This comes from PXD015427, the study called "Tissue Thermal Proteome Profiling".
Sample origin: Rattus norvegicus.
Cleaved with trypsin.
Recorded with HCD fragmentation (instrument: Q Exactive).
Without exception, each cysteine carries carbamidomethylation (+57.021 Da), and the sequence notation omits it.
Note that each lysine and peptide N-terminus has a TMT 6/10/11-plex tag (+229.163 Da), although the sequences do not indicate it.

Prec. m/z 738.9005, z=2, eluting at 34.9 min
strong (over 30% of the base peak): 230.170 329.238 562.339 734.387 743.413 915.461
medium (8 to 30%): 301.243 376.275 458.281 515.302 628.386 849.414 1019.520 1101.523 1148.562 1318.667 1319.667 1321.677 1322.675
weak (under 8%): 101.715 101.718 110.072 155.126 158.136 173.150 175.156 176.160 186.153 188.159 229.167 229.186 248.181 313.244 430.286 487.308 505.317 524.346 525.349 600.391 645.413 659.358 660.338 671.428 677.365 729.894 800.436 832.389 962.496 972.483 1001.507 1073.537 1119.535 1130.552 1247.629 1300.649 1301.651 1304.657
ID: VEGLDGDGEK, 99%
PTMs: only the fixed ones
Monoisotopic mass: 1475.7873 Da
Error: -0.6 ppm
Intensity explained: 77%
Bonds covered: 9 of 9
From protein: Alpha-2-macroglobulin receptor-associated protein (Lrpap1, Q99068)
Organism: Rattus norvegicus
Residues whose order the peaks leave open: none
Ion assignments: 230.17 -> tag ion | 301.24 -> a1 | 329.24 -> b1 | 376.28 -> y1 | 430.29 -> a2 | 458.28 -> b2 | 487.31 -> a3 | 505.32 -> y2 | 515.30 -> b3 | 562.34 -> y3 | 600.39 -> a4 | 628.39 -> b4 | 659.36 -> y4-H2O | 660.34 -> y4-NH3 | 677.37 -> y4 | 729.89 -> precursor-H2O 2+ | 734.39 -> y5 | 743.41 -> b5 | 800.44 -> b6 | 832.39 -> y6-NH3 | 849.41 -> y6 | 915.46 -> b7 | 962.50 -> y7 | 972.48 -> b8 | 1001.51 -> y8-H2O | 1019.52 -> y8 | 1073.54 -> a9 | 1101.52 -> b9 | 1130.55 -> y9-H2O | 1148.56 -> y9